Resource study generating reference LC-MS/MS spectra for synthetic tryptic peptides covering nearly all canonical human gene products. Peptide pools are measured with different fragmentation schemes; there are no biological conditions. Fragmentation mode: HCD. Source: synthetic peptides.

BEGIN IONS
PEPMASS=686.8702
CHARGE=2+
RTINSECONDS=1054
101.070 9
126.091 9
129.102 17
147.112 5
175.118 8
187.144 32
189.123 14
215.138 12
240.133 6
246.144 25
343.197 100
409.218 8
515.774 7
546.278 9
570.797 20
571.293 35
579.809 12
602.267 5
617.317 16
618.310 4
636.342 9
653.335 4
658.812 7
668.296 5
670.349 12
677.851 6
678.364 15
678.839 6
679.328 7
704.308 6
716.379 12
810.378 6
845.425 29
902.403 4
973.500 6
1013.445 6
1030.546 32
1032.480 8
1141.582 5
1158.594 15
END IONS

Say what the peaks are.
y1 +R (175.118); y3 +SF (409.218); y4 +H (546.278); y5 +A (617.317); y6 +V (716.379); y7 +E (845.425); y9 +GK (1030.546); y9++ (515.774); y10 +Q (1158.594); y10++ (579.809); y11++ +L (636.342); b2 +TL (215.138); b3 +Q (343.197); y10-NH3 (1141.582); y10-H2O++ (570.797); y10-NH3++ (571.293); a2 (187.144); precursor-NH3++ (678.364); immonium Q (101.070)

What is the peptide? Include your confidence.
TLQGKEVAHSFR
How sure: confident, 99%

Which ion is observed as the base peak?
m/z 343.197 is labelled b3, which refers to the first 3 residues (TLQ), charge 1+.

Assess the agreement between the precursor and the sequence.
The m/z calculates to 686.8702, so the error is 0.0 ppm.

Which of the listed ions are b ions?
b2 and b3.

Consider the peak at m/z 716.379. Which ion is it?
Assignment for m/z 716.379: y6, i.e. the last 6 residues (VAHSFR), charge 1+.